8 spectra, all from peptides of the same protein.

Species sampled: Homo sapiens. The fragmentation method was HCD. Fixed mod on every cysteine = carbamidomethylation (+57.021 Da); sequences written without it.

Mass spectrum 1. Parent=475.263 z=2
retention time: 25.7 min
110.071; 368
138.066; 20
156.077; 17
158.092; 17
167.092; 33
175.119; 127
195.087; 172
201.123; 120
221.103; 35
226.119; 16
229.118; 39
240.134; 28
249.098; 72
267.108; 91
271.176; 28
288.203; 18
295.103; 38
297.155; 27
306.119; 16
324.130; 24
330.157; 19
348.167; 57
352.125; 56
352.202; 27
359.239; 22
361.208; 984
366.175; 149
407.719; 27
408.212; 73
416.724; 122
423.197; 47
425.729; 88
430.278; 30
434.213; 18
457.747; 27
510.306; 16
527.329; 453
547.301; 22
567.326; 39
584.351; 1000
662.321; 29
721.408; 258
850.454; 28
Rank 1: VEHGPAAIR [99%]
Fragment ions: 110.071 -> imm H | 158.092 -> y1-NH3 | 167.092 -> int. HG-CO | 175.119 -> y1 | 195.087 -> int. HG | 201.123 -> a2 | 226.119 -> int. GPA | 229.118 -> b2 | 240.134 -> int. PAA | 249.098 -> int. EH-H2O | 267.108 -> int. EH | 271.176 -> y2-NH3 | 288.203 -> y2 | 297.155 -> int. GPAA | 306.119 -> int. EHG-H2O | 324.130 -> int. EHG | 348.167 -> b3-H2O | 359.239 -> y3 | 361.208 -> y7++ | 366.175 -> b3 | 416.724 -> y8-H2O++ | 423.197 -> b4 | 425.729 -> y8++ | 430.278 -> y4 | 510.306 -> y5-NH3 | 527.329 -> y5 | 567.326 -> y6-NH3 | 584.351 -> y6 | 662.321 -> b7 | 721.408 -> y7 | 850.454 -> y8

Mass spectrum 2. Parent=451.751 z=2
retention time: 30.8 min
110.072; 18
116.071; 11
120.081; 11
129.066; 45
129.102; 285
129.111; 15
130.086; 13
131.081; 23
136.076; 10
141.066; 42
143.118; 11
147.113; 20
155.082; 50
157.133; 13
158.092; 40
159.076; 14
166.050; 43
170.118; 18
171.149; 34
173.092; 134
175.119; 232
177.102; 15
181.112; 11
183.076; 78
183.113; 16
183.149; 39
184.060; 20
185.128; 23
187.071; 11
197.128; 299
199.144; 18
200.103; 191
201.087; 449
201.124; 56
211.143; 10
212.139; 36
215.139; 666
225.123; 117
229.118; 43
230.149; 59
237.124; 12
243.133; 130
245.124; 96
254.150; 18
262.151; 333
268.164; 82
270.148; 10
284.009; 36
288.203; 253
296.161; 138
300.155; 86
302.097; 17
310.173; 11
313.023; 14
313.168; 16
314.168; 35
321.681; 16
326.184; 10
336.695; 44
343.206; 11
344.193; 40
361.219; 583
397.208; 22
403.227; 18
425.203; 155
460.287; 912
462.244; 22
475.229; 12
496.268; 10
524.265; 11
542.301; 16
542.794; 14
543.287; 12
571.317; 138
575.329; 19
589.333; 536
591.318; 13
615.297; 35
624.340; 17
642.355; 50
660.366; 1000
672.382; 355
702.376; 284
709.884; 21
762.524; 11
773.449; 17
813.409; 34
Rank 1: ELAEVVSR [99%]
Fragment ions: 157.133 -> int. LA-CO | 158.092 -> y1-NH3 | 171.149 -> int. VV-CO | 173.092 -> int. AE-CO | 175.119 -> y1 | 183.076 -> int. AE-H2O | 185.128 -> int. LA | 199.144 -> int. VV | 201.087 -> int. AE | 201.124 -> int. EV-CO | 215.139 -> a2 | 225.123 -> b2-H2O | 229.118 -> int. EV | 243.133 -> b2 | 245.124 -> y2-NH3 | 262.151 -> y2 | 296.161 -> b3-H2O | 300.155 -> int. AEV | 314.168 -> b3 | 321.681 -> y6-H2O++ | 343.206 -> y3-H2O | 344.193 -> y3-NH3 | 361.219 -> y3 | 425.203 -> b4-H2O | 460.287 -> y4 | 571.317 -> y5-H2O | 589.333 -> y5 | 642.355 -> y6-H2O | 660.366 -> y6 | 773.449 -> y7

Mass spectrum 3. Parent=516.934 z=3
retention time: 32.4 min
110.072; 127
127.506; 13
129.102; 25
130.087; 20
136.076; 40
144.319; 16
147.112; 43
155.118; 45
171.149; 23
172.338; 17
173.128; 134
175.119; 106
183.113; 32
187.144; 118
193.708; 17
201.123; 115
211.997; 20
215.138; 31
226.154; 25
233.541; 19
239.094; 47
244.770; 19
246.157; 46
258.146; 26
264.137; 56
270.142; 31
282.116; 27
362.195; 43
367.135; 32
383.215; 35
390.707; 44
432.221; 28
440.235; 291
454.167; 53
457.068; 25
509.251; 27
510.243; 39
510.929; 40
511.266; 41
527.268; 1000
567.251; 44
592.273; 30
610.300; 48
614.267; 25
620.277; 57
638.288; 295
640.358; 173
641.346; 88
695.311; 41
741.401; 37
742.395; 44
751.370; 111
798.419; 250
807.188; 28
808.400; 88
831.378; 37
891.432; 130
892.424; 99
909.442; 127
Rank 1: GGDHSLAIGTISGHAR [99%]
Fragment ions: 110.072 -> imm H | 173.128 -> int. SL-CO | 175.119 -> y1 | 183.113 -> int. SL-H2O | 187.144 -> int. TI-CO | 201.123 -> int. SL | 215.138 -> int. TI | 246.157 -> y2 | 258.146 -> int. ISG | 264.137 -> y5++ | 362.195 -> y7-H2O++ | 367.135 -> b4 | 383.215 -> y3 | 390.707 -> y8-H2O++ | 440.235 -> y4 | 454.167 -> b5 | 510.243 -> y5-NH3 | 510.929 -> precursor-H2O+++ | 511.266 -> precursor-H2O+++ isotope | 527.268 -> y5 | 567.251 -> b6 | 620.277 -> b7-H2O | 638.288 -> b7 | 741.401 -> y7 | 751.370 -> b8 | 798.419 -> y8 | 808.400 -> b9 | 891.432 -> b10-H2O | 909.442 -> b10

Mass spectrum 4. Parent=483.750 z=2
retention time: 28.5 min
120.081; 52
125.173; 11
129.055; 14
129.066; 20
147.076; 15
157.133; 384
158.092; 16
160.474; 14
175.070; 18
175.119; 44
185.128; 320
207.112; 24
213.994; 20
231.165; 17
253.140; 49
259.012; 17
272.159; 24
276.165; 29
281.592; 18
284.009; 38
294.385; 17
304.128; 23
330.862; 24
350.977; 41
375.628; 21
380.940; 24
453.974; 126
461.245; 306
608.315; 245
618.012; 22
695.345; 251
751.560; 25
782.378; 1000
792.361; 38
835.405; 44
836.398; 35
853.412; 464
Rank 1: IASSFGQTR [90%]
Fragment ions: 120.081 -> imm F | 147.076 -> int. SS-CO | 157.133 -> a2 | 158.092 -> y1-NH3 | 175.070 -> int. SS | 175.119 -> y1 | 185.128 -> b2 | 272.159 -> b3 | 276.165 -> y2 | 461.245 -> y4 | 608.315 -> y5 | 695.345 -> y6 | 782.378 -> y7 | 835.405 -> y8-H2O | 853.412 -> y8

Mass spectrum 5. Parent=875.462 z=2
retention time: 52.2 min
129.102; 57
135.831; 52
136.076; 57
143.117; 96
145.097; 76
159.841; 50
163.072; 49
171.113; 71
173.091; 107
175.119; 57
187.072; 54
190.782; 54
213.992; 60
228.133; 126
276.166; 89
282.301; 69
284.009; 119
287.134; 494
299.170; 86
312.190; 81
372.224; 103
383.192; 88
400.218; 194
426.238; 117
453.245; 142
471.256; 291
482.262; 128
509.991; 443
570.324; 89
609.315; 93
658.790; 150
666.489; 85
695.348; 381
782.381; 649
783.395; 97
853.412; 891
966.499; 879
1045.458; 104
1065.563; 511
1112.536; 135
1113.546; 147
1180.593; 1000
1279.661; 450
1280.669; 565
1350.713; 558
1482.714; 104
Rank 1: TANLAVDVIASSFGQTR [99%]
Fragment ions: 143.117 -> int. AV-CO | 145.097 -> a2 | 171.113 -> int. AV | 173.091 -> b2 | 175.119 -> y1 | 228.133 -> int. NL | 276.166 -> y2 | 287.134 -> b3 | 299.170 -> int. ANL | 372.224 -> a4 | 383.192 -> b4-NH3 | 400.218 -> b4 | 453.245 -> b5-H2O | 471.256 -> b5 | 570.324 -> b6 | 695.348 -> y6 | 782.381 -> y7 | 853.412 -> y8 | 966.499 -> y9 | 1065.563 -> y10 | 1180.593 -> y11 | 1279.661 -> y12 | 1280.669 -> y12 isotope

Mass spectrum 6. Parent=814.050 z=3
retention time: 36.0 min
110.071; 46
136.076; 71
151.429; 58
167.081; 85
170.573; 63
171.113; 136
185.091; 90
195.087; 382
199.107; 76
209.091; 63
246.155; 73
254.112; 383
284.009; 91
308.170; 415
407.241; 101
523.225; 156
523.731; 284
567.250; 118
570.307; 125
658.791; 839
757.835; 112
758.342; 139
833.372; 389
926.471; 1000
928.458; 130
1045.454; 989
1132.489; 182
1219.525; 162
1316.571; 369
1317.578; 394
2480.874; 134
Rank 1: GHIVYDQLPTPSSPDESENQAR [99%]
Fragment ions: 110.071 -> imm H | 136.076 -> imm Y | 167.081 -> int. PS-H2O | 171.113 -> int. PT-CO | 185.091 -> int. PS | 195.087 -> b2 | 199.107 -> int. PT | 246.155 -> y2 | 308.170 -> b3 | 407.241 -> b4 | 523.225 -> y9++ | 570.307 -> b5 | 658.791 -> y12++ | 757.835 -> y14++ | 758.342 -> y14++ isotope | 833.372 -> y7 | 926.471 -> b8 | 1045.454 -> y9 | 1132.489 -> y10 | 1219.525 -> y11 | 1316.571 -> y12 | 1317.578 -> y12 isotope

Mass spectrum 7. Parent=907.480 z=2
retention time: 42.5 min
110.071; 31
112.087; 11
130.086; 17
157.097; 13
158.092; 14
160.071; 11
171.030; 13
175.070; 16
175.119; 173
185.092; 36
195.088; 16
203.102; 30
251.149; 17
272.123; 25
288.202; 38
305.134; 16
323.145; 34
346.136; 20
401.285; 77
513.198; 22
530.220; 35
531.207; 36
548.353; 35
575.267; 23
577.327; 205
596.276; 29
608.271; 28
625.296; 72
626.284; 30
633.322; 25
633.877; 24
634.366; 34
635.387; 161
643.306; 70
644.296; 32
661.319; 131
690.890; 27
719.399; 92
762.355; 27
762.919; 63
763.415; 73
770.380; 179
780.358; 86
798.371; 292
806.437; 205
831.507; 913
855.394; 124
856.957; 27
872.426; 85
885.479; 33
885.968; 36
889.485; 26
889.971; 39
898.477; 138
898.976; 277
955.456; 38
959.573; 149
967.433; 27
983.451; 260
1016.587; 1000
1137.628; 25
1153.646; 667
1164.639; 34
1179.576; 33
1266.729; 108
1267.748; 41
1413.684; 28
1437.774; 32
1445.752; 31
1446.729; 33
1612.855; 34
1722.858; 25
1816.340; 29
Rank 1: TTSSGNLHGQPVSFLLR [99%]
Fragment ions: 110.071 -> imm H | 112.087 -> imm R-NH3 | 158.092 -> y1-NH3 | 175.070 -> int. SS | 175.119 -> y1 | 185.092 -> b2-H2O | 195.088 -> int. HG | 203.102 -> b2 | 251.149 -> int. LH | 272.123 -> b3-H2O | 288.202 -> y2 | 323.145 -> int. HGQ | 346.136 -> int. SSGN | 401.285 -> y3 | 530.220 -> b6-H2O | 531.207 -> b6-NH3 | 548.353 -> y4 | 577.327 -> y10++ | 625.296 -> b13-NH3++ | 633.322 -> a7 | 633.877 -> y11++ | 635.387 -> y5 | 643.306 -> b7-H2O | 644.296 -> b7-NH3 | 661.319 -> b7 | 690.890 -> y12++ | 719.399 -> y13++ | 762.919 -> y14++ | 763.415 -> y14++ isotope | 770.380 -> a8 | 780.358 -> b8-H2O | 798.371 -> b8 | 806.437 -> y15++ | 831.507 -> y7 | 855.394 -> b9 | 856.957 -> y16++ | 898.477 -> precursor-H2O++ | 898.976 -> precursor-NH3++ | 955.456 -> a10 | 959.573 -> y8 | 983.451 -> b10 | 1016.587 -> y9 | 1153.646 -> y10 | 1179.576 -> b12 | 1266.729 -> y11 | 1413.684 -> b14 | 1437.774 -> y13

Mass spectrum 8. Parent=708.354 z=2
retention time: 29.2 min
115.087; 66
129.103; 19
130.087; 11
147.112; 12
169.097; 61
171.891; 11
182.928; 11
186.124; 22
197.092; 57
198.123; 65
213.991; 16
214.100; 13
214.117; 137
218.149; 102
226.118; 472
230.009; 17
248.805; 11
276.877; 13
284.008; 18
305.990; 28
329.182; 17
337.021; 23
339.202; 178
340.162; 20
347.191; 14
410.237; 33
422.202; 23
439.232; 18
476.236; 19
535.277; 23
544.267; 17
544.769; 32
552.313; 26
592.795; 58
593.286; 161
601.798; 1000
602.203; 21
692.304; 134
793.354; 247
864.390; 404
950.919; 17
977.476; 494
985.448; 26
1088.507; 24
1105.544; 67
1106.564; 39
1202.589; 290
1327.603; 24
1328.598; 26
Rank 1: VNPQLATSEEEAK [99%]
Fragment ions: 129.103 -> y1-H2O | 130.087 -> y1-NH3 | 147.112 -> y1 | 186.124 -> a2 | 197.092 -> b2-NH3 | 198.123 -> int. PQ-CO | 214.117 -> b2 | 218.149 -> y2 | 226.118 -> int. PQ | 329.182 -> y3-H2O | 339.202 -> int. PQL | 340.162 -> int. NPQ | 347.191 -> y3 | 410.237 -> int. PQLA | 422.202 -> b4-NH3 | 439.232 -> b4 | 476.236 -> y4 | 544.267 -> y10-H2O++ | 552.313 -> b5 | 592.795 -> y11-H2O++ | 593.286 -> y11-NH3++ | 601.798 -> y11++ | 692.304 -> y6 | 793.354 -> y7 | 864.390 -> y8 | 977.476 -> y9 | 1088.507 -> y10-NH3 | 1105.544 -> y10 | 1202.589 -> y11

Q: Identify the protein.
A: Arginase-2, mitochondrial (ARG2, P78540).

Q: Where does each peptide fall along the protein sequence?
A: VEHGPAAIR (42-50), ELAEVVSR (98-105), GGDHSLAIGTISGHAR (117-132), TTSSGNLHGQPVSFLLR (153-169), VNPQLATSEEEAK (297-309), TANLAVDVIASSFGQTR (311-327), IASSFGQTR (319-327), GHIVYDQLPTPSSPDESENQAR (330-351).

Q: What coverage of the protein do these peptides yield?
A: The protein has 354 residues and they cover 102 of them (29%).